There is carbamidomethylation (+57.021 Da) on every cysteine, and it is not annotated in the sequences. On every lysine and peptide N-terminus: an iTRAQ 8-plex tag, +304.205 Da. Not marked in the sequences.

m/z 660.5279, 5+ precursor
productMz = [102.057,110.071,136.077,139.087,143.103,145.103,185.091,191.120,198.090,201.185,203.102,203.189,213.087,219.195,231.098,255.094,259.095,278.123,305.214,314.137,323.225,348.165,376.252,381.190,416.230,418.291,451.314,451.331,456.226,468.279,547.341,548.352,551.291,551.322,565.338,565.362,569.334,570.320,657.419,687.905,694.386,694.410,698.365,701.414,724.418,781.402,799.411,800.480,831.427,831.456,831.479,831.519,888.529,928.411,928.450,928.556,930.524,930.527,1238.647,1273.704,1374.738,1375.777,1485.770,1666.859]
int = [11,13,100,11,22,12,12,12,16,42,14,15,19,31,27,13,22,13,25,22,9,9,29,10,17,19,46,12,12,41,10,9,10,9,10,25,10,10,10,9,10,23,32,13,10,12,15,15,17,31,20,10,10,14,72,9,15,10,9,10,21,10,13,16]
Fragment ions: H immonium (110.071), Y immonium (136.077), TT-H2O internal (185.091), TT internal (203.102), TE-H2O internal (213.087), TE internal (231.098), tag ion (305.214), y4++ (416.230), y1+ (451.314), b1+ (468.279), b2-H2O+ (551.322), y2+ (565.362), b2+ (569.334), y3+ (694.410), b3+ (698.365), b4-H2O+ (781.402), b4+ (799.411), y4+ (831.456), b5+ (928.450), y5+ (930.527), y8+ (1273.704), y9+ (1374.738), y10-H2O+ (1485.770), y11+ (1666.859)
Top candidate: YTETEIQSVYNYETTELVHENK
Conf.: 99%
Precursor error: -14.3 ppm | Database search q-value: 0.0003 | Species: Arachis hypogaea | Observed mass: 3297.603 Da

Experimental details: Derived from Arachis hypogaea. Digestion: trypsin. Data were collected on TripleTOF 5600.